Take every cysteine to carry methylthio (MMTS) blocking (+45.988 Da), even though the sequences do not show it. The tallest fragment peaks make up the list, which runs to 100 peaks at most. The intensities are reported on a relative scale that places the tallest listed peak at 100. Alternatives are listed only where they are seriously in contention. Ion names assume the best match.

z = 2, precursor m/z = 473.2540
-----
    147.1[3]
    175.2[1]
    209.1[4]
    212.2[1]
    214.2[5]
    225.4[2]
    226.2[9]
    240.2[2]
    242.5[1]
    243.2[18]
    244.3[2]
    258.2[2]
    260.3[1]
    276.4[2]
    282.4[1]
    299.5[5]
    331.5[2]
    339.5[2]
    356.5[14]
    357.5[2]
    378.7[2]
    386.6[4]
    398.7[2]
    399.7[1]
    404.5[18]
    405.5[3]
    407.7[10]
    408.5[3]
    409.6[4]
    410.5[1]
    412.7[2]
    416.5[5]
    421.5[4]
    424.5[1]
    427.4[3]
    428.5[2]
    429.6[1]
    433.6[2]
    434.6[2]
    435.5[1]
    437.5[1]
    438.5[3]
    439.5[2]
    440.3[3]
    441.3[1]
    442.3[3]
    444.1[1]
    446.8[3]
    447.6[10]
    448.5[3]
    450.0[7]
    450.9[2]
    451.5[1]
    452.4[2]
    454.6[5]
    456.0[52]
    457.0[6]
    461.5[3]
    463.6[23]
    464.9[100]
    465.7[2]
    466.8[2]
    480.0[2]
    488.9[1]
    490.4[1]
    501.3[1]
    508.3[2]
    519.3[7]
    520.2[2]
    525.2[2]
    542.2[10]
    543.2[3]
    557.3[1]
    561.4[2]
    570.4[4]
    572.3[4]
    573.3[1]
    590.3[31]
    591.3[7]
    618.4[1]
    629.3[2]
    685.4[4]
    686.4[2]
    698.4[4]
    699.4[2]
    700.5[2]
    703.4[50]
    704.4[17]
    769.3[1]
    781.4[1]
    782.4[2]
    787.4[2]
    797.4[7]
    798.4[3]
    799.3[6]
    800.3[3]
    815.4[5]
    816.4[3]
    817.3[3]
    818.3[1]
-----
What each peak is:
m/z 703.4: y(6)
m/z 590.3: y(5)
m/z 404.5: y(3)
m/z 243.2: b(2)
m/z 704.4: y(6) iso1
m/z 542.2: b(5)
m/z 226.2: b(2)-NH3
m/z 519.3: y(4)
m/z 591.3: y(5) iso1
m/z 799.3: b(7)
m/z 572.3: y(5)-H2O
m/z 685.4: y(6)-H2O
m/z 800.3: b(7) iso1
m/z 147.1: y(1)
m/z 405.5: y(3) iso1
m/z 543.2: b(5) iso1
m/z 520.2: y(4) iso1
m/z 573.3: y(5)-H2O iso1
Candidate: NQLADKEK
Probability: 0.99
PTMs: none | Elemental formula: C39H68N12O15 | Monoisotopic mass: 944.4927 Da | Precursor error: +0.8 ppm | Matched intensity: 33% | Backbone bonds with an ion: 5 of 7 | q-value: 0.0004 | Order not shown by the fragments: N1-Q2, K6-E7

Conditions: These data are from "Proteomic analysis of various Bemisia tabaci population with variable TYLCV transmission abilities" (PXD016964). The sample was sourced from Bemisia tabaci. Experimental condition: material: whole adult insects; medium: cotton seedlings. Digestion: trypsin. Measurements were performed with LTQ Orbitrap Velos as the instrument. The fragment scans are low resolution (about ±0.5 m/z).